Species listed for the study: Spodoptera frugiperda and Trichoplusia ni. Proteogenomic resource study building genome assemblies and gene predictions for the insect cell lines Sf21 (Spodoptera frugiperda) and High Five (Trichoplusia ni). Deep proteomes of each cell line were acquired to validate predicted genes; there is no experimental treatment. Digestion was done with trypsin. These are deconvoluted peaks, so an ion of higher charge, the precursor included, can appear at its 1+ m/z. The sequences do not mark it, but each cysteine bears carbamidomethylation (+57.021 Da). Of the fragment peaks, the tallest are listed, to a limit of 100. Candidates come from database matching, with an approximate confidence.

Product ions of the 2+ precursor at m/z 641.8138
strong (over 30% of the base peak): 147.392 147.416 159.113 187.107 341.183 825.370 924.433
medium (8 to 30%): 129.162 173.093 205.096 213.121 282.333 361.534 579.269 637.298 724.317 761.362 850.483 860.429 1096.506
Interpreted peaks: 825.370 (y7), 159.113 (a2), 341.183 (b4-H2O), 187.107 (b2), 924.433 (y8), 761.362 (b8), 724.317 (y6), 1096.506 (y10), 860.429 (b9), 173.093 (TA internal), 637.298 (y5)
Leading candidate: SVTAVTSDVEM[Oxidation]K (0.99)
Molecular formula: C52H91N13O22S | Matched intensity: 70% | From protein: THO complex subunit 1 (LOC113497534, A0A7E5VXS5) | Residues: 271-282 | Taxon: Trichoplusia ni